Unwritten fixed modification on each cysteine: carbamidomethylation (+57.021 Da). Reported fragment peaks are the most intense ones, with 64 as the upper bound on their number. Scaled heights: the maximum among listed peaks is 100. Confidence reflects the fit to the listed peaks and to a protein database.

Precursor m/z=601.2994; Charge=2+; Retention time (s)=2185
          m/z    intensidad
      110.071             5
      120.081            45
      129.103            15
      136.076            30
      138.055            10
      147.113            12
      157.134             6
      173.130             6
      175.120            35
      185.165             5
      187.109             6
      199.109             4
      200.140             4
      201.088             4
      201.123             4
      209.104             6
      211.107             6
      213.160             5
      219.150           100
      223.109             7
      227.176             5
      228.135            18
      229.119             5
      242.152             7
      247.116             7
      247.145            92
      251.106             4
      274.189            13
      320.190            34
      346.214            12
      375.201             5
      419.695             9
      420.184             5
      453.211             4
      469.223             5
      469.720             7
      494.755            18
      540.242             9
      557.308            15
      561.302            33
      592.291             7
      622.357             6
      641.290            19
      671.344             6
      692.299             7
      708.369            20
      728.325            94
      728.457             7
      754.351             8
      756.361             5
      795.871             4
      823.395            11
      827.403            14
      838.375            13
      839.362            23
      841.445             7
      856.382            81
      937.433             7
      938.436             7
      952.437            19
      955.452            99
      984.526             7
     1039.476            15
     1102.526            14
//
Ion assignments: 120.081 -> imm(F); 136.076 -> imm(Y); 175.120 -> y1+; 200.140 -> internal-VQ-CO; 219.150 -> a2+; 223.109 -> internal-SY-CO; 228.135 -> internal-VQ; 247.145 -> b2+; 251.106 -> internal-SY; 346.214 -> b3+; 375.201 -> internal-FVQ; 420.184 -> y7-NH3++; 453.211 -> y3+; 469.223 -> y8-H2O++; 469.720 -> y8-NH3++; 540.242 -> y4+; 561.302 -> b5+; 592.291 -> precursor-H2O++; 641.290 -> y5+; 728.325 -> y6+; 838.375 -> y7-H2O+; 839.362 -> y7-NH3+; 856.382 -> y7+; 937.433 -> y8-H2O+; 938.436 -> y8-H2O+ 13C; 955.452 -> y8+; 1102.526 -> y9+
Peptide: VFVQSTSYN[Deamidated]R
Confidence: 98%
Close rivals: none found
PTMs: deamidation on N9 | Calculated mass: 1200.5775 Da | Intensity explained: 69% | Cleavages seen: 8 of 9 | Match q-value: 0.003 | Measured neutral mass: 1200.584 Da

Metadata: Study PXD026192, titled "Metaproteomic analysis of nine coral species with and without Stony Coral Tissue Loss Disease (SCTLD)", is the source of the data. Sample details: organism: Diploria labyrinthiformis; material: coral nubbin (tissue with skeleton). The peptides come from proteins digested with trypsin. Mass spectrometer: Orbitrap Fusion Lumos.